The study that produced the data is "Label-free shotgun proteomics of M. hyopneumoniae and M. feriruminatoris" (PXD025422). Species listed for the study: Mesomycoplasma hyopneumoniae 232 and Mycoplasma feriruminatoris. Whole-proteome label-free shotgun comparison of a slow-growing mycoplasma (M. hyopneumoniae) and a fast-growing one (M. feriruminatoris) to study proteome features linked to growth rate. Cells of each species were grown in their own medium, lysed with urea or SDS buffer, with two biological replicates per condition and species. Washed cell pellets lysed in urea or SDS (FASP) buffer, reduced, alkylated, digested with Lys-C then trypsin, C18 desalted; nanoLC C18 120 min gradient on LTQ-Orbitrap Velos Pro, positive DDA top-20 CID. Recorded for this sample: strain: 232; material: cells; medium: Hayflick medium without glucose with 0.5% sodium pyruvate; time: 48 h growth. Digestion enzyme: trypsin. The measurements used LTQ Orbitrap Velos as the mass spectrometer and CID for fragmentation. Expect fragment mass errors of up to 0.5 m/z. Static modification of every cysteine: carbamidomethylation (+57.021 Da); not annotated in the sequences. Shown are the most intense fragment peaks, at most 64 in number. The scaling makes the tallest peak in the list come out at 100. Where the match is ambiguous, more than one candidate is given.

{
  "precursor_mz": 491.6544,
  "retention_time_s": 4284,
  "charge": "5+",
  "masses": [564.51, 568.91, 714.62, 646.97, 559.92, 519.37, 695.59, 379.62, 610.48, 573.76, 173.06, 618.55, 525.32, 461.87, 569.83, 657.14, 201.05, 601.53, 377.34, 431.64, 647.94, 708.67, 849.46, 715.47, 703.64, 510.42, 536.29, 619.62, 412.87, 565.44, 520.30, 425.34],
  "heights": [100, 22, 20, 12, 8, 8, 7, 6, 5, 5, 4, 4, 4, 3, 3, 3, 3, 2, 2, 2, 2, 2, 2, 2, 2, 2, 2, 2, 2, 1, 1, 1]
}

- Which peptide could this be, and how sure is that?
  TVLGDIHPSELGVVDCHDHLIK
Probability correct: 0.99
Could also be: none

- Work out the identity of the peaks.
  - 568.91: y9++
- 714.62: y19+++
- 646.97: y11++
- 559.92: y9-H2O++
- 519.37: y8++
- 610.48: b12++
- 173.06: a2
- 618.55: y10++
- 525.32: b10++
- 461.87: y7++
- 657.14: y17+++
- 201.05: b2
- 601.53: b12-H2O++
- 431.64: y11+++

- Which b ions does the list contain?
  b2, b10 and b12.

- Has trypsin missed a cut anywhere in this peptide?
  Missed sites: 0.

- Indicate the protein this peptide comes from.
  Phosphotriesterase-related protein (mhp389, Q600R5, Mesomycoplasma hyopneumoniae), residues 7 to 28.

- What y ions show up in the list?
  y7, y8, y9, y10, y11, y17 and y19.